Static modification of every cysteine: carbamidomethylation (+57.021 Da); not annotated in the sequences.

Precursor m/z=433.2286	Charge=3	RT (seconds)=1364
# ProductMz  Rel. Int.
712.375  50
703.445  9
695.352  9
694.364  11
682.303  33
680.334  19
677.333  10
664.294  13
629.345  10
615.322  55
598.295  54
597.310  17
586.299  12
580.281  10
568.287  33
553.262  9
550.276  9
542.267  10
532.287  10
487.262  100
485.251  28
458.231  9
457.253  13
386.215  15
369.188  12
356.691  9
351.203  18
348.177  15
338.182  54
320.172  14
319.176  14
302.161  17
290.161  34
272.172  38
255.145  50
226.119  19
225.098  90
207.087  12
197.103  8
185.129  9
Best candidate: HSIFTPQTNPR (near certain)
Calculated monoisotopic mass: 1296.6575 Da | Matched intensity: 75% | Bond coverage: 8 of 10 | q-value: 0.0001 | Measured neutral mass: 1296.664 Da
Marked peaks: 487.262 [y4]; 225.098 [b2]; 615.322 [y5]; 338.182 [b3]; 598.295 [y5-17]; 712.375 [y6]; 255.145 [y2-17]; 272.172 [y2]; 568.287 [b5-18]; 485.251 [b4]; 226.119 [internal PQ]; 597.310 [y5-18]; 386.215 [y3]; 348.177 [y6-17^2]; 320.172 [b3-18]; 457.253 [a4]; 207.087 [b2-18]; 369.188 [y3-17]; 586.299 [b5]; 694.364 [y6-18]; 695.352 [y6-17]; 356.691 [y6^2]; 197.103 [a2]

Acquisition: The digesting enzyme was trypsin. Instrument: Q Exactive (fragmentation by HCD).